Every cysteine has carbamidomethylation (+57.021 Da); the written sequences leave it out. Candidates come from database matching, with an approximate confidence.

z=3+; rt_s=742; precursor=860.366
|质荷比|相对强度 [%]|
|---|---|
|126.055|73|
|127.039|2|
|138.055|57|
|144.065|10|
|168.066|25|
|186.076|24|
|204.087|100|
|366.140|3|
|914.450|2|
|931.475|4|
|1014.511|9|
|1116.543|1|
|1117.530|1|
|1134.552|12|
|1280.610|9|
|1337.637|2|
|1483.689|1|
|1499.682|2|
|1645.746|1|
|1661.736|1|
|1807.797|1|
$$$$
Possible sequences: no confident match
Neutral mass: 2578.076 Da

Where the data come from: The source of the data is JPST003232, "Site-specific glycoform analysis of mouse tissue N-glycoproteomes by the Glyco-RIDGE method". Source species: Mus musculus. Recorded for this sample: material: pancreas. Digestion: trypsin. Instrument used: LTQ Orbitrap Velos.